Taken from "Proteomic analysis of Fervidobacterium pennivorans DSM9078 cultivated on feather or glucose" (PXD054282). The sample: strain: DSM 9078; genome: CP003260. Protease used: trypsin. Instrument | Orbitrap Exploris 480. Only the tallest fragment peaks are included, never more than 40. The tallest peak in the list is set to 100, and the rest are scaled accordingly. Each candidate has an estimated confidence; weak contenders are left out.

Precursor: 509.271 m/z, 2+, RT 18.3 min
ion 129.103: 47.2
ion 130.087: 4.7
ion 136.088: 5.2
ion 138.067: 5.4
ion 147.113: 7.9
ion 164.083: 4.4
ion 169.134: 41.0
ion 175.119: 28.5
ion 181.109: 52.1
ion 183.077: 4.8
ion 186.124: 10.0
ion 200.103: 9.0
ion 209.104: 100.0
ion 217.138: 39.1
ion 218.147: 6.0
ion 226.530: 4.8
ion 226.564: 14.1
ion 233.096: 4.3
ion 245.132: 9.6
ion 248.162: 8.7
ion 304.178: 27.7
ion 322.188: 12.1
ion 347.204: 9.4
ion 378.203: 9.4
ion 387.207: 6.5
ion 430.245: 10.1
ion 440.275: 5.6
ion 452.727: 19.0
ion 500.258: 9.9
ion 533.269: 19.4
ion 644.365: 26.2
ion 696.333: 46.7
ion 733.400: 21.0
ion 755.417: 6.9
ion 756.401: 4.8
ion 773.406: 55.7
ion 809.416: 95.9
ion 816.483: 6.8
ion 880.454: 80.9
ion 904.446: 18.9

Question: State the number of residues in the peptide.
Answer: Residue count: 8.

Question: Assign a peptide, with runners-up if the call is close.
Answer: LMEGFHKR
Est. probability: 0.99

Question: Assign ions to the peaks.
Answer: 175.119 (y1), 217.138 (a2), 245.132 (b2), 378.203 (y6-18^2), 387.207 (y6^2), 440.275 (y3), 452.727 (y7^2), 644.365 (y5), 773.406 (y6), 904.446 (y7)
Another precursor seems to contribute: HALYGEATR [z=2] - 209.104 (b2), 322.188 (b3), 347.204 (y3), 533.269 (y5), 696.333 (y6), 809.416 (y7), 880.454 (y8)